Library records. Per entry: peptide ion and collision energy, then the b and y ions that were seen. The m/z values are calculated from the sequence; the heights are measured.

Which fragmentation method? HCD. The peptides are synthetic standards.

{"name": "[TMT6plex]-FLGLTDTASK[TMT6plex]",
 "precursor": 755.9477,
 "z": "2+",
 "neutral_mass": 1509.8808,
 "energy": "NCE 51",
 "peaks": [[376.276,15,"y1"],[377.239,100,"b1"],[463.308,19,"y2"],[490.323,33,"b2"],[534.345,8,"y3"],[547.344,47,"b3"],[635.393,8,"y4"],[660.428,9,"b4"],[750.419,2,"y5"],[761.476,3,"b5"],[851.467,1,"y6"],[876.503,10,"b6"],[977.551,1,"b7"]]}

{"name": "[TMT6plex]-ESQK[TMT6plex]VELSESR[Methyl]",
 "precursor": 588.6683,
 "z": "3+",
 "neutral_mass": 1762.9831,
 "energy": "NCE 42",
 "peaks": [[189.135,68,"y1"],[276.167,100,"y2"],[359.213,30,"b1"],[405.209,4,"y3"],[446.245,16,"b2"],[466.284,38,"b4++"],[492.241,16,"y4"],[515.818,27,"b5++"],[574.303,17,"b3"],[580.340,68,"b6++"],[595.851,9,"y8++"],[605.325,28,"y5"],[636.882,28,"b7++"],[659.880,7,"y9++"],[680.398,26,"b8++"],[703.396,31,"y10++"],[734.368,19,"y6"],[744.919,30,"b9++"],[788.435,10,"b10++"],[833.436,19,"y7"]]}

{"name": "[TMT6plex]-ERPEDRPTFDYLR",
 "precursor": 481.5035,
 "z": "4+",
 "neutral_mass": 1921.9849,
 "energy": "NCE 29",
 "peaks": [[175.119,17,"y1"],[258.161,17,"b2++"],[451.266,33,"y3"],[491.583,100,"b10+++"],[545.937,33,"b11+++"],[566.293,17,"y4"],[583.632,17,"b12+++"],[704.846,17,"y11++"]]}

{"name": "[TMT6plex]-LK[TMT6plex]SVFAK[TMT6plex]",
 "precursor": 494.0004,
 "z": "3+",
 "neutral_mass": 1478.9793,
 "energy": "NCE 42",
 "peaks": [[343.254,51,"b1"],[350.760,30,"b2++"],[376.276,92,"y1"],[394.276,86,"b3++"],[443.810,60,"b4++"],[447.313,78,"y2"],[517.344,53,"b5++"],[552.863,17,"b6++"],[569.373,44,"y6++"],[594.381,100,"y3"],[693.450,22,"y4"],[700.512,13,"b2"],[780.482,48,"y5"],[787.544,10,"b3"],[886.613,9,"b4"],[1033.681,6,"b5"]]}

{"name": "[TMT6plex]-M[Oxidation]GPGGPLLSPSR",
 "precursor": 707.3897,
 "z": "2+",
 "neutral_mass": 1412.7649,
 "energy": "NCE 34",
 "peaks": [[175.119,64,"y1"],[359.204,53,"y3"],[377.206,74,"b1"],[434.227,24,"b2"],[446.236,48,"y4"],[559.320,12,"y5"],[588.301,6,"b4"],[645.323,29,"b5"],[769.457,22,"y7"],[826.478,23,"y8"],[855.460,22,"b7"],[883.500,9,"y9"],[968.544,12,"b8"],[980.552,58,"y10"],[1037.574,100,"y11"],[1055.576,17,"b9"]]}

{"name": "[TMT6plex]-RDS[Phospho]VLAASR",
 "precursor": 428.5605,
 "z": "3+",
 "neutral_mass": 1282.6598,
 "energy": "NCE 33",
 "peaks": [[175.119,22,"y1"],[193.639,7,"b1++"],[202.616,2,"y4++"],[251.153,100,"b2++"],[259.158,3,"y5++"],[262.151,6,"y2"],[333.188,26,"y3"],[334.652,22,"b3++"],[404.225,80,"y4"],[440.728,10,"b5++"],[476.247,8,"b6++"],[501.298,4,"b2"],[511.765,3,"b7++"],[517.309,45,"y5"],[555.281,1,"b8++"],[616.378,24,"y6"]]}